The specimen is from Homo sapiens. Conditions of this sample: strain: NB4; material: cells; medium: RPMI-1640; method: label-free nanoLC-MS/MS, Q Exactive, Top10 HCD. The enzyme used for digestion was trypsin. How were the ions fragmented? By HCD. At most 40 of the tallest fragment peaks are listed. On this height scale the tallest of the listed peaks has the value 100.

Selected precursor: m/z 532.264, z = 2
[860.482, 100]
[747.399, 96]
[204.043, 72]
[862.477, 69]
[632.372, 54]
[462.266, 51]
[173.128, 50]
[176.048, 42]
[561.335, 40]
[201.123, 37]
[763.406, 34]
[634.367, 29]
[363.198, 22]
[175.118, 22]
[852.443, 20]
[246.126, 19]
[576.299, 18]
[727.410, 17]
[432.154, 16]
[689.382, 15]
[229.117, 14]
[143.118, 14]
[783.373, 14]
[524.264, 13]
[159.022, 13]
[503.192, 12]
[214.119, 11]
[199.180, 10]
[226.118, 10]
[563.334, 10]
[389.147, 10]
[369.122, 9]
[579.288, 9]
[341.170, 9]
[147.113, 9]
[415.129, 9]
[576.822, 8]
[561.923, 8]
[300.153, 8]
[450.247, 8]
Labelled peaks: y1 at 175.12, y3 at 363.20, y4 at 462.27, y5 at 561.34, y6 at 632.37, y7 at 747.40, y8 at 860.48, b1 at 204.04, b3 at 432.15, b4 at 503.19, a1 at 176.05, int LD-CO at 201.12, int LD at 229.12, int LDA at 300.15
What it could be:
  [Carbamyl]-C[Carbamidomethyl]LDAVVSTR | 0.99
Mods: carbamylation on the N-terminus and carbamidomethylation on C1
Elemental formula: C42H74N14O16S
Explained intensity: 57%
Bonds covered: 7 of 8
Source protein: Cullin-associated NEDD8-dissociated protein 1 (CAND1, Q86VP6)
Species: Homo sapiens